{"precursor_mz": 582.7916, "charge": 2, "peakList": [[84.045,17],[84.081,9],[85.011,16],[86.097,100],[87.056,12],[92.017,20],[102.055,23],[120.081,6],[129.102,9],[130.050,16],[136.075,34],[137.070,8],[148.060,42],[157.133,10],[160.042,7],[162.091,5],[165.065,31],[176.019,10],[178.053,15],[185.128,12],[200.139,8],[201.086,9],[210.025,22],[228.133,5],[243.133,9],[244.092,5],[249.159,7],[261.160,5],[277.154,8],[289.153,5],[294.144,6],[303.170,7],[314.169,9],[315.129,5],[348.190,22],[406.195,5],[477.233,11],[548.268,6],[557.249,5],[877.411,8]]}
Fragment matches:
148.060	y1
185.128	b2
348.190	b3
130.050	y1-H2O
243.133	y2-H2O
557.249	y5-H2O
157.133	a2
200.139	internal-NL-CO
201.086	internal-EA
228.133	internal-NL
244.092	internal-EN
249.159	internal-YL-CO
277.154	internal-YL
314.169	internal-LEA
315.129	internal-AEN
406.195	internal-YLE
477.233	internal-AYLE
84.045	E-H2O immonium
86.097	L/I immonium
87.056	N immonium
102.055	E immonium
136.075	Y immonium
Peptide call: IAYLEAENLE
Estimated confidence: 0.45

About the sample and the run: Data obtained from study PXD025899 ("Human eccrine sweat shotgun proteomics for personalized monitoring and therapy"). The biological source of the sample is Homo sapiens. Eccrine sweat from healthy adult volunteers, collected by a standardized pilocarpine iontophoresis method, was profiled by shotgun proteomics to build a deep reference sweat proteome. Individual samples were run in three series, each with a pooled sample analysed in narrow m/z ranges to build a library for match-between-runs. Inter-individual variability was related to sweat secretion parameters. Recorded for this sample: material: eccrine sweat; clinical group: healthy. Proteins were digested with trypsin. The instrument used was Q Exactive Plus. Multiply charged fragments may be listed at their singly charged m/z, since the data were charge-deconvoluted.